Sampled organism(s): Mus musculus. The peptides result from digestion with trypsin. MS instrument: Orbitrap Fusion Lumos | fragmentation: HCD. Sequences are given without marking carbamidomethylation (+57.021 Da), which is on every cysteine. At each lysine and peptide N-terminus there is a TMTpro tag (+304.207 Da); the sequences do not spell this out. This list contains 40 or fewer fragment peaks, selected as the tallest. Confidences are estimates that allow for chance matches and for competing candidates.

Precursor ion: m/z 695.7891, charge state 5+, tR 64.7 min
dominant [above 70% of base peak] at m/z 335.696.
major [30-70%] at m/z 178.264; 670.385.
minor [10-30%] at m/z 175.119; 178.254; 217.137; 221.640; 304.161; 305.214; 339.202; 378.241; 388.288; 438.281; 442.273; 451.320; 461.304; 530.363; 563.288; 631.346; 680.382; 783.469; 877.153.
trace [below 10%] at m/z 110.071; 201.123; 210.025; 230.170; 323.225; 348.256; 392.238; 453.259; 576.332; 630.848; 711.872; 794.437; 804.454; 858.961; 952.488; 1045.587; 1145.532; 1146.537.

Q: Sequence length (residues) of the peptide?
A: 22 amino acid residues.

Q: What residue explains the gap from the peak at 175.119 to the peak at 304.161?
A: gap=129.042; residue=glutamate (E); residue mass=129.043

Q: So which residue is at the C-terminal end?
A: Arginine (R)

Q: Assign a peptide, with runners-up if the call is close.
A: HLDIPKM[+15.9949]LDAEDIVNTPKPDER
How sure: 99%
Other contenders: -

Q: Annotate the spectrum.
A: immonium H = 110.071 | y1 = 175.119 | b1++ = 221.640 | y2 = 304.161 | intact tag = 305.214 | b3++ = 335.696 | b4++ = 392.238 | b6+++ = 438.281 | b1 = 442.273 | int PK = 530.363 | y8++ = 630.848 | b3 = 670.385 | y9++ = 680.382 | b4 = 783.469 | y11++ = 794.437 | y12++ = 858.961 | y6 = 1045.587

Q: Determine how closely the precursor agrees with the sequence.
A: Theoretical m/z = 695.7875, thus error = +2.3 ppm.

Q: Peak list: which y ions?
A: y1, y2, y6, y8, y9, y11 and y12.

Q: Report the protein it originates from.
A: Alpha-actinin-2 (Actn2, Q9JI91), residues 222 to 243.